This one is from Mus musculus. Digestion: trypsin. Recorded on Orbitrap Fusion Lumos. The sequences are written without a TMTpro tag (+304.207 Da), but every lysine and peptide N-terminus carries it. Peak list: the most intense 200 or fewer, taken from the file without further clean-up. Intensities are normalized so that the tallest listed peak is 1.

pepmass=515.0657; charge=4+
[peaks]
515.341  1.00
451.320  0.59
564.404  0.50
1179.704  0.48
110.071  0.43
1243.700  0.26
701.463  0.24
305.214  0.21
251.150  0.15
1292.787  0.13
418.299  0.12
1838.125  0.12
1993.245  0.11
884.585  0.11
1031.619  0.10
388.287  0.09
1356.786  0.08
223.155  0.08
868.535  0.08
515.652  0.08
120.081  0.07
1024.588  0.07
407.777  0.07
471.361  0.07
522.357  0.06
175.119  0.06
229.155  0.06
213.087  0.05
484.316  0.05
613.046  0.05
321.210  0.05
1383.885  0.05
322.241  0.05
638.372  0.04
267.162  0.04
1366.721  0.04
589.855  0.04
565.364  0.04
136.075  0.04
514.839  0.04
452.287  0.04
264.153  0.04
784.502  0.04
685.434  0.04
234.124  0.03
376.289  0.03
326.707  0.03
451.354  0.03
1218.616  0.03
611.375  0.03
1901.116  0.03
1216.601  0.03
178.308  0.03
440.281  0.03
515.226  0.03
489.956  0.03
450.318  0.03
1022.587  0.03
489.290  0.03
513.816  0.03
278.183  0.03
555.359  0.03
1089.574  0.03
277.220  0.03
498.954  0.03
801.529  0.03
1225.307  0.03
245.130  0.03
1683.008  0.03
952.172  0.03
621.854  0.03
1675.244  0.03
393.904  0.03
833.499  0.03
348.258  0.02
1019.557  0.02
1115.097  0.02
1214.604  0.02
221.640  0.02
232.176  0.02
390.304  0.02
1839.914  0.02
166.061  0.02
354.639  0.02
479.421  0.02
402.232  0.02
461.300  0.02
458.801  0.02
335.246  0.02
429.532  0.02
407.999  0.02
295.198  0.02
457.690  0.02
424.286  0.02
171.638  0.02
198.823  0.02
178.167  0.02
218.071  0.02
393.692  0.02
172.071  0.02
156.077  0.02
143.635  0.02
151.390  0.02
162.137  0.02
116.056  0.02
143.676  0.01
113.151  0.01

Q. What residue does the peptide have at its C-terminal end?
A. K (lysine).

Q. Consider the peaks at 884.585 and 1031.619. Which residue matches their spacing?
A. The step is 147.034; methionine (M) with oxidation has residue mass 147.035 and matches it.

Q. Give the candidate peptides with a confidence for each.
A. FKM(+15.99)PDLHLK
How sure: 99%

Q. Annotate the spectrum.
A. 110.071: imm. H | 120.081: imm. F | 305.214: tag ion | 407.777: y(4)^2 | 424.286: a(1) | 451.320: y(1) | 452.287: b(1) | 564.404: y(2) | 701.463: y(3) | 884.585: b(2) | 1031.619: b(3) | 1179.704: b(5)-CH4SO | 1243.700: b(5) | 1292.787: b(6)-CH4SO | 1356.786: b(6)

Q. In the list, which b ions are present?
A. b1, b2, b3, b5 and b6.

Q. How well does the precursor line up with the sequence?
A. The deviation from the calculated m/z of 515.0654 is +0.6 ppm.